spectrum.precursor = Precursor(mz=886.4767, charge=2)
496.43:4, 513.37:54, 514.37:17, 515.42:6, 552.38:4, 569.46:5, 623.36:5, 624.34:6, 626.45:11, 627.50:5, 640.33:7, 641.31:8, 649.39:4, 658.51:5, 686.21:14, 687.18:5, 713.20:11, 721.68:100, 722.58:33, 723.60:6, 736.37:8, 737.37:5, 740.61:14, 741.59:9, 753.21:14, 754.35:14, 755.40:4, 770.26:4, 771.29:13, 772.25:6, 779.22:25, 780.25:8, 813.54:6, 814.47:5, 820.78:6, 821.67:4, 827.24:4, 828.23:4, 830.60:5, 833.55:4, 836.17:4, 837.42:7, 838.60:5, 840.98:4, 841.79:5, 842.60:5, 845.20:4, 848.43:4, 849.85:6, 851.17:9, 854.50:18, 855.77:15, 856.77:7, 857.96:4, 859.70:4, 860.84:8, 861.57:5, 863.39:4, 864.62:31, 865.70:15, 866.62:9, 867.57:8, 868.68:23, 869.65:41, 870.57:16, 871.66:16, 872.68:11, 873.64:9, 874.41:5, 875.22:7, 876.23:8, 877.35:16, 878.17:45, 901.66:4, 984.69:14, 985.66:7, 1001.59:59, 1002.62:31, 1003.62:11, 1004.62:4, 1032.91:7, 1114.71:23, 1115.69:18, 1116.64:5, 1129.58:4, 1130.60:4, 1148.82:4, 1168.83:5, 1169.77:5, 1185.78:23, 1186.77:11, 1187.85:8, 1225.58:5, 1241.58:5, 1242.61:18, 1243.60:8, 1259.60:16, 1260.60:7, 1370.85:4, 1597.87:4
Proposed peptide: TNDAGQAIFNNLPIKR
Posterior probability: 99%
Molecular formula: C77H126N24O24; Calculated mass: 1770.9377 Da; Precursor mass error: +0.7 ppm; Bonds covered: 11 of 15; Measured neutral mass: 1770.939 Da
Fragment annotation: 721.68: y13^2 | 1001.59: y8 | 513.37: y4 | 1002.62: y8 13C | 779.22: y14^2 | 1114.71: y9 | 1185.78: y10 | 854.50: y7 | 1115.69: y9 13C | 1242.61: b12-NH3 | 514.37: y4 13C | 877.35: precursor-H2O^2 | 1259.60: b12 | 686.21: y12^2 | 740.61: y6 | 771.29: b8 | 1186.77: y10 13C | 626.45: y5 | 741.59: y6 13C | 641.31: b7-NH3 | 1243.60: b12-NH3 13C | 837.42: y7-NH3 | 1260.60: b12 13C | 640.33: b7-H2O | 772.25: b8 13C | 627.50: y5 13C | 838.60: y7-NH3 13C | 1241.58: b12-H2O | 1370.85: y12 | 1597.87: b15 | 1129.58: b11-NH3 | 496.43: y4-NH3

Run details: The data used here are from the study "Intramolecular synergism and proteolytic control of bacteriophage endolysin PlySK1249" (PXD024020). Species in the dataset: Streptococcus agalactiae FSL S3-026 and Streptococcus dysgalactiae subsp. equisimilis SK1249. Protein cleavage by trypsin. Low-resolution MS/MS; allow 0.5 m/z on fragment masses.